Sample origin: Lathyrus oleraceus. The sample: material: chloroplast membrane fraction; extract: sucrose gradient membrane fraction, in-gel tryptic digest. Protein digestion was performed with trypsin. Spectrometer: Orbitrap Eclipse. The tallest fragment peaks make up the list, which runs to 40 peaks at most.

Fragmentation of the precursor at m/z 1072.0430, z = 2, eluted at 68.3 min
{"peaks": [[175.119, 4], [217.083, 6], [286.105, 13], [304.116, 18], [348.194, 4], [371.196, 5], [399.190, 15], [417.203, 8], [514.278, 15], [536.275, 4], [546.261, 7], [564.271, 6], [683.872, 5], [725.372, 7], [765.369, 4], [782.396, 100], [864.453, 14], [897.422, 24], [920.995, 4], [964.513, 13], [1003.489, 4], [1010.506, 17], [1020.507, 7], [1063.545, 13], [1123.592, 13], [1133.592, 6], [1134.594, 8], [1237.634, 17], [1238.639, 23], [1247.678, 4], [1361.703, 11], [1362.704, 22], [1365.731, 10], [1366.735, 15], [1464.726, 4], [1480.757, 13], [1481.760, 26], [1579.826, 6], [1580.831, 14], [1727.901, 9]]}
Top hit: SESIFVDKNLIDGPNPNQR, probability 0.99
Molecular formula: C92H147N27O32 | Monoisotopic mass: 2142.0705 Da | Precursor error: +0.4 ppm | Explained intensity: 76% | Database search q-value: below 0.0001 | Species: Pisum sativum | Observed mass: 2142.071 Da
Annotation: 175.119 = y1; 217.083 = b2; 286.105 = b3-H2O; 304.116 = b3; 348.194 = int SIF; 399.190 = b4-H2O; 417.203 = b4; 514.278 = y4; 536.275 = a5; 546.261 = b5-H2O; 564.271 = b5; 725.372 = y6; 765.369 = y7-NH3; 782.396 = y7; 897.422 = y8; 1010.506 = y9; 1020.507 = b9; 1063.545 = prec-NH3++; 1123.592 = y10; 1133.592 = b10; 1134.594 = b10 M+1; 1237.634 = y11; 1238.639 = y11 M+1; 1361.703 = b12; 1365.731 = y12; 1366.735 = y12 M+1; 1480.757 = y13; 1579.826 = y14